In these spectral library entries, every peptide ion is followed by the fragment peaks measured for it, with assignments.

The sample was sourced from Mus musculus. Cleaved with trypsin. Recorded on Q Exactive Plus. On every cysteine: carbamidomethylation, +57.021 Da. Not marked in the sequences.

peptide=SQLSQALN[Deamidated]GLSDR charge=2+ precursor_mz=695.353
101.071:8.6 "imm(Q)";
102.055:6.9;
104.053:3.1;
105.066:24.8;
110.071:5.6;
120.081:2.8;
129.102:13.3;
130.086:2.5;
136.076:14.8;
143.118:2.8 "int(GL-CO)";
147.113:8.2;
159.091:2.8;
171.113:1.9 "int(GL)";
173.128:4.6 "int(LS-CO)";
175.089:6.1;
175.119:21.0 "y1";
181.060:16.9;
187.107:6.2;
188.103:5.8 "a2";
198.087:3.0 "b2-H2O";
199.071:8.0 "b2-NH3";
201.123:5.2 "int(LS)";
203.084:2.3;
216.098:100.0 "b2";
230.114:2.9;
245.112:10.7;
247.107:8.9;
258.145:2.7 "int(GLS)";
265.118:9.1;
275.102:2.9;
284.161:2.2;
287.134:2.1 "int(SQA)";
311.169:4.1 "b3-H2O";
329.181:20.3 "b3";
381.175:2.1;
398.207:1.9 "b4-H2O";
400.222:2.6;
404.145:2.1;
416.211:5.2 "b4";
422.155:2.2;
490.262:2.1 "y4";
547.283:51.3 "y5";
597.298:3.0 "b6-H2O";
615.301:2.8;
645.283:2.9 "y6-NH3";
662.308:48.1 "y6";
693.286:5.0;
713.415:2.9;
714.409:2.3;
758.375:2.4;
775.392:33.4 "y7";
822.321:2.0;
846.431:31.7 "y8";
896.369:2.3;
929.505:2.4;
957.452:8.3;
967.406:3.2;
974.489:11.3 "y9";
1043.497:2.6;
1044.487:3.2 "y10-NH3";
1061.520:44.8 "y10";
1096.445:1.9;
1174.605:22.3 "y11";
1207.527:1.9
Chance of being right: 99%